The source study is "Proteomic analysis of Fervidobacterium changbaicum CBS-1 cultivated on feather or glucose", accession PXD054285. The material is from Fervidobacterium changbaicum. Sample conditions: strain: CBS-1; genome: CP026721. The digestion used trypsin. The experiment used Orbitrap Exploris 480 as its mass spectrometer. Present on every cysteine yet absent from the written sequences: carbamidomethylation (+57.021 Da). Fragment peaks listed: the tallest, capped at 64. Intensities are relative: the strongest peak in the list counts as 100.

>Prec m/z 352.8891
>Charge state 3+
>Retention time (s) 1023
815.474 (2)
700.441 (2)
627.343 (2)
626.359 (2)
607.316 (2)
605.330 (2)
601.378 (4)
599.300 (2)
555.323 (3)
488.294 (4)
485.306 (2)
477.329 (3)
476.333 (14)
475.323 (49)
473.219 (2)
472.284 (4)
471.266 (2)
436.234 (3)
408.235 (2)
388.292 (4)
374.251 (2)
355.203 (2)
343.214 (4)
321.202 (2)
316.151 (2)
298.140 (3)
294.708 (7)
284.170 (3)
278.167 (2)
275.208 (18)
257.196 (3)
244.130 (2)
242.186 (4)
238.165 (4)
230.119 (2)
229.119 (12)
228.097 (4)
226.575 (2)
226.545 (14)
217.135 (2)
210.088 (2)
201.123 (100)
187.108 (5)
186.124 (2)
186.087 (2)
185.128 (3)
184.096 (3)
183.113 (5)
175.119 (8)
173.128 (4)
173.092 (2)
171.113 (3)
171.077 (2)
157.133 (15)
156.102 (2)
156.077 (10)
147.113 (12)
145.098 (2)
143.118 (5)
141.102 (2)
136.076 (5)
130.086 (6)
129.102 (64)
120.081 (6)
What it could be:
1. LKDVLNAKR | high
Mods: none | Calculated mass: 1055.6451 Da | Precursor mass error: +0.3 ppm | Explained intensity: 7% | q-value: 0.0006
Peak identities: y1 (175.119); b2 (242.186); y3 (374.251); y4-NH3 (471.266); y8^2 (472.284); y4 (488.294); y5 (601.378); y6 (700.441); y7 (815.474)